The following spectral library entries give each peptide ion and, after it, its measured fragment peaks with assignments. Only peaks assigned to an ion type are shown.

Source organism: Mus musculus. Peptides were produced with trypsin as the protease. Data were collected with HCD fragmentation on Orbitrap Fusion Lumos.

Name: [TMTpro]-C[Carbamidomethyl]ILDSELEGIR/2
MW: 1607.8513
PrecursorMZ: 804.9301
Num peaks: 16
158.092 16 y1-NH3+
175.119 85 y1+
305.214 84 cleaved tag
328.198 13 y3-NH3+
345.224 100 y3+
465.244 51 b1+
578.329 39 b2+
587.351 48 y5+
691.412 23 b3+
893.472 15 b5+
918.451 22 y8+
1022.513 39 b6+
1031.536 29 y9+
1135.599 12 b7+
1144.619 26 y10+
1264.639 16 b8+
Probability: 99%

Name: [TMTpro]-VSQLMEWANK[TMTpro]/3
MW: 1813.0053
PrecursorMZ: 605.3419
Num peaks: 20
159.091 90 immonium W
261.090 12 int ME
305.214 69 cleaved tag
376.288 11 a1+
404.283 30 b1+
451.320 90 y1+
473.306 7 b2-H2O+
491.315 14 b2+
548.337 9 y2-NH3+
565.362 73 y2+
591.381 9 a3+
601.361 9 b3-H2O+
619.373 100 b3+
636.399 58 y3+
732.456 85 b4+
822.477 10 y4+
863.498 27 b5+
951.522 10 y5+
964.543 10 a6+
992.538 56 b6+
Probability: 99%

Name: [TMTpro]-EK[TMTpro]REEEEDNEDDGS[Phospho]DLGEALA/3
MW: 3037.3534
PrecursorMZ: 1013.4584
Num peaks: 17
185.128 15 y2-H2O+
203.139 24 y2+
258.108 35 int GEA
305.214 24 cleaved tag
434.256 11 b1+
769.919 17 b7++
827.431 70 b8++
884.451 21 b9++
948.974 37 b10++
1006.488 60 b11++
1054.990 12 b12-H2O++
1064.000 76 b12++
1092.513 13 b13++
1184.535 100 b15-H3PO4++
1241.076 13 b16-H3PO4++
1269.587 24 b17-H3PO4++
1334.110 17 b18-H3PO4++
Probability: 99%

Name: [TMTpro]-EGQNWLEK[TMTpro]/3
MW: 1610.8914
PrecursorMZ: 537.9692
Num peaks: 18
159.092 87 immonium W
281.680 5 y2-H2O++
305.214 22 cleaved tag
429.210 5 int WLE
434.257 22 b1+
451.320 51 y1+
473.267 3 b2-H2O+
491.278 10 b2+
562.351 14 y2-H2O+
580.362 80 y2+
591.342 6 a3+
619.336 34 b3+
693.446 33 y3+
705.384 10 a4+
716.351 3 b4-NH3+
733.378 100 b4+
891.462 8 a5+
919.457 12 b5+
Probability: 99%

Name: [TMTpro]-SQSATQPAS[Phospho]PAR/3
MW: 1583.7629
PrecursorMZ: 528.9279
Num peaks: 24
175.119 15 y1+
230.113 8 int TQ
290.663 7 y6-H3PO4++
305.214 6 cleaved tag
339.652 22 y6++
343.208 25 y3+
392.246 14 b1+
412.230 9 y4-H3PO4+
483.267 16 y5-H3PO4+
496.269 4 p-H3PO4+++
520.304 30 b2+
579.341 5 a3+
580.319 100 y6-H3PO4+
589.325 27 b3-H2O+
607.336 36 b3+
650.378 8 a4+
660.362 6 b4-H2O+
678.296 26 y6+
678.373 27 b4+
761.410 13 b5-H2O+
779.420 10 b5+
789.328 5 y7-NH3+
809.424 11 y8-H3PO4+
907.477 5 b6+
Probability: 99%

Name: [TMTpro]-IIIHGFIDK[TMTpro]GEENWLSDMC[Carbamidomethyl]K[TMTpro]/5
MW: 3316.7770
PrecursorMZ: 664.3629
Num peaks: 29
110.071 18 immonium H
120.081 5 immonium F
159.092 64 immonium W
305.214 13 cleaved tag
306.179 16 y2++
371.699 7 y3++
391.266 22 b4++
418.298 16 b1+
419.777 39 b5++
451.320 74 y1+
493.311 26 b6++
531.382 24 b2+
549.348 27 b9+++
568.355 10 b10+++
568.689 14 b10+++ isotope
607.366 21 b8++
611.351 75 y2+
644.466 45 b3+
654.383 37 b12+++
692.397 100 b13+++
734.403 4 int DK[TMTpro]GE
742.391 17 y3+
754.424 22 b14+++
781.524 9 b4+
823.515 4 b9++
857.417 12 y4+
859.471 7 b17+++
944.449 32 y5+
1038.087 6 b13++
Probability: 99%